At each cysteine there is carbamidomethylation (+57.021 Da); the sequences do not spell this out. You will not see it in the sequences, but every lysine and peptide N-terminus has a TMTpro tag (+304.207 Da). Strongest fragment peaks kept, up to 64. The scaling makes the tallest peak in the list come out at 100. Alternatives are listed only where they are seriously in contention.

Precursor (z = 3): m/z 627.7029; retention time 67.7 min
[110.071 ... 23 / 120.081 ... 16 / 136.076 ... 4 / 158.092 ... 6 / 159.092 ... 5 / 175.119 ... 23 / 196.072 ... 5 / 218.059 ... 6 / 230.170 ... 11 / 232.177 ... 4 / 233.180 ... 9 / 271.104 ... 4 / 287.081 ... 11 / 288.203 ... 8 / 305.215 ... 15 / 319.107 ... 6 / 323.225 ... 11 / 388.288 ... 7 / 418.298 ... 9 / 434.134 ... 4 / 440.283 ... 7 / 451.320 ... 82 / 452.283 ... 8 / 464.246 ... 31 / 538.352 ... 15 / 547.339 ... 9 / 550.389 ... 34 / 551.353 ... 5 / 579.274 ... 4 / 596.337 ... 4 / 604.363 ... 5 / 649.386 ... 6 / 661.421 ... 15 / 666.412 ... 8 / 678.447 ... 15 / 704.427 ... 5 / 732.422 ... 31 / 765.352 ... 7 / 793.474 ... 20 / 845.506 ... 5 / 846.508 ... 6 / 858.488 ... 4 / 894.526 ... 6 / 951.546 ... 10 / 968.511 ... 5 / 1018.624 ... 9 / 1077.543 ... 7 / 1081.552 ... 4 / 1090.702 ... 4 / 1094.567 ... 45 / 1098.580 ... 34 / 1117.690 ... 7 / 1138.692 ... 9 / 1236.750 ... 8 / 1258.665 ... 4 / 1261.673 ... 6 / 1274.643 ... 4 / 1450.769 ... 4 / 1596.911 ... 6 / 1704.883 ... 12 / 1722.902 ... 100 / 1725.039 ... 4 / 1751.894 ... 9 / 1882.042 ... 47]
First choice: LEGQLQELQSK 99%
Mods: only the fixed ones; Calculated monoisotopic mass: 1880.0864 Da; Precursor mass error: +0.2 ppm; Backbone bonds with an ion: 8 of 10; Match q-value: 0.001; Stretches of unproven order: Q6-L8
Peak identities: y1 = 451.320, y2 = 538.352, y3 = 666.412, b1 = 418.298, b2 = 547.339, b3 = 604.363, b4 = 732.422, b5 = 845.506, y3-NH3 = 649.386, a4 = 704.427, cleaved tag = 305.215, b5 M+1 = 846.508

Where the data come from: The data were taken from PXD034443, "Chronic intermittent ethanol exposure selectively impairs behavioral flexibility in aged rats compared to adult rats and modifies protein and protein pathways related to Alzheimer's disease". Species: Rattus norvegicus. Protein digestion was performed with trypsin. Instrument for these spectra: Q Exactive HF.